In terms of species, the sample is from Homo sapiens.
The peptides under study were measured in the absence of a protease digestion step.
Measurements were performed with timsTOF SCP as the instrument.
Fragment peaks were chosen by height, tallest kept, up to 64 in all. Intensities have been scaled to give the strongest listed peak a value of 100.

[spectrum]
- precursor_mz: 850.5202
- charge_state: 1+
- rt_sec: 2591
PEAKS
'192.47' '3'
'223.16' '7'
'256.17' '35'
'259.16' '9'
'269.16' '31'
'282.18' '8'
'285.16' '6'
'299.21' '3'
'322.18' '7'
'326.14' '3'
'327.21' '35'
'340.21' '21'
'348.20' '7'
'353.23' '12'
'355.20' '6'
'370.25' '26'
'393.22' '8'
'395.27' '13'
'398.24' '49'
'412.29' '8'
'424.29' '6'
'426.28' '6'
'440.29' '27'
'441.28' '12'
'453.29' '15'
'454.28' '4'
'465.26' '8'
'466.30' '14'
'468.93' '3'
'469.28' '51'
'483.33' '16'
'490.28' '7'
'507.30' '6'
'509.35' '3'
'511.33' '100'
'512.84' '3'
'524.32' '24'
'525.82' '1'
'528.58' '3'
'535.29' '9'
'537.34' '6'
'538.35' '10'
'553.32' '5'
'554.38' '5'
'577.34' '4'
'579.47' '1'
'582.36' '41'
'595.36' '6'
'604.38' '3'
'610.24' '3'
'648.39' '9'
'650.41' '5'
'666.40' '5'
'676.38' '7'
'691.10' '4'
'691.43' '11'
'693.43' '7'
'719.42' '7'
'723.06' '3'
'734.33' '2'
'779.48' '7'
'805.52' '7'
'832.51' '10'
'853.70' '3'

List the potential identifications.
ALAAALAHI (0.99)

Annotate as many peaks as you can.
269.16 y2; 453.29 y4; 524.32 y5; 595.36 y6; 666.40 y7; 779.48 y8; 256.17 b3; 327.21 b4; 398.24 b5; 511.33 b6; 582.36 b7; 719.42 b8; 322.18 y3-H2O; 299.21 a4; 370.25 a5; 483.33 a6; 554.38 a7; 691.43 a8; 832.51 p-H2O; 393.22 int. ALAH